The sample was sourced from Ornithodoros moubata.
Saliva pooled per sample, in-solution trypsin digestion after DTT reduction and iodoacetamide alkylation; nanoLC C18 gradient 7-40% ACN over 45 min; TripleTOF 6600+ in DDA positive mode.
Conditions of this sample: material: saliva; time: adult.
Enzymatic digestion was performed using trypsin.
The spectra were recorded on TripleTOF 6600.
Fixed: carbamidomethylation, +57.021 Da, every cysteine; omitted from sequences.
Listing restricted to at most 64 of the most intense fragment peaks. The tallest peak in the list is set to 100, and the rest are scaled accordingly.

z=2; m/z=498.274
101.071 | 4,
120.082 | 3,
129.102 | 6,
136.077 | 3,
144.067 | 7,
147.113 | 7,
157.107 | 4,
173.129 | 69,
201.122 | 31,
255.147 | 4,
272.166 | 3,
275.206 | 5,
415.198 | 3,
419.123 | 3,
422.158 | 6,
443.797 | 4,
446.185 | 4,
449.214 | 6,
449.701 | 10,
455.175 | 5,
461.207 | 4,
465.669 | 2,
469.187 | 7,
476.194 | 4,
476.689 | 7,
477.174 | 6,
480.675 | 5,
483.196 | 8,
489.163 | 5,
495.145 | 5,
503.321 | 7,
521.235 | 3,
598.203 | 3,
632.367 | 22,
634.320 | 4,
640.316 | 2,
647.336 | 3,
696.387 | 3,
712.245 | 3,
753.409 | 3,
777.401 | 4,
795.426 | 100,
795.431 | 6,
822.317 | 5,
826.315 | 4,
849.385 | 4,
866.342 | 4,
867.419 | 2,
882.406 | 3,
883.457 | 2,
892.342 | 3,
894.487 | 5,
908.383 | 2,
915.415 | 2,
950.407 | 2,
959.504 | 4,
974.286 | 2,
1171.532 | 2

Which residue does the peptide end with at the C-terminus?
K (lysine).

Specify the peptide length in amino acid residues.
8 residues.

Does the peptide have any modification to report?
Nope.

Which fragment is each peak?
129.102 → y1-H2O+
136.077 → imm(Y)
147.113 → y1+
173.129 → a2+
201.122 → b2+
275.206 → y2+
422.158 → internal YEE
503.321 → y4+
632.367 → y5+
777.401 → y6-H2O+
795.426 → y6+
894.487 → y7+

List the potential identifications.
- TVYEEVKK [secure, 99%]